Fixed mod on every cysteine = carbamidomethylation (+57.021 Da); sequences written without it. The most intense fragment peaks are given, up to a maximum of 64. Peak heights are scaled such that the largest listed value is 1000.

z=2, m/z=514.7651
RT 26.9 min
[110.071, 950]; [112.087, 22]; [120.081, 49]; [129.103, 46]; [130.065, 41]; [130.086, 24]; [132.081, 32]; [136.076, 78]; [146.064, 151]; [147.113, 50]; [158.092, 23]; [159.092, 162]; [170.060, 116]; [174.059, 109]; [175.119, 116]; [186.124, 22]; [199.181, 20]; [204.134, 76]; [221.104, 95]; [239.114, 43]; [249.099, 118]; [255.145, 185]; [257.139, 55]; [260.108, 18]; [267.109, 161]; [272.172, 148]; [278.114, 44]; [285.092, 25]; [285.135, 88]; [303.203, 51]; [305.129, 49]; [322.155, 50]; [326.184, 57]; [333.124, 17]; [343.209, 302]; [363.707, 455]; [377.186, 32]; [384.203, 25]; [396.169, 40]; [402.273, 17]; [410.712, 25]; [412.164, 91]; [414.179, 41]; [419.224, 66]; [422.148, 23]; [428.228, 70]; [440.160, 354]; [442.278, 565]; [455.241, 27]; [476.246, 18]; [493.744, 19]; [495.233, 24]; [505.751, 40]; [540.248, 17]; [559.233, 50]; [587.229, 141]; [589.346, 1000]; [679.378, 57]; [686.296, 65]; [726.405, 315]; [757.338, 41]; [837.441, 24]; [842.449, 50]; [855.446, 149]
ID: WYYNVVGK
Est. probability: 90%
Other possibilities: none found
PTMs: none | Formula: C51H69N11O12 | Error: +2.8 ppm | Matched intensity: 9% | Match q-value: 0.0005
Fragment annotation:
m/z 147.113: y1
m/z 204.134: y2
m/z 303.203: y3
m/z 402.273: y4
m/z 679.378: y6
m/z 842.449: y7
m/z 129.103: y1-H2O
m/z 130.086: y1-NH3
m/z 186.124: y2-H2O
m/z 322.155: a2
m/z 136.076: Y immonium
m/z 159.092: W immonium

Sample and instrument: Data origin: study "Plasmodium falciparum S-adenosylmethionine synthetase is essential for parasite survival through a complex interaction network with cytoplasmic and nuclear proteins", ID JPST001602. Experimental condition: organism: Plasmodium falciparum; strain: NF54; extract: streptavidin pull-down of biotinylated proteins; method: nanoLC-MS/MS Orbitrap Exploris 480 DDA positive mode. The proteins were cleaved with trypsin. MS2 fragmentation method: HCD.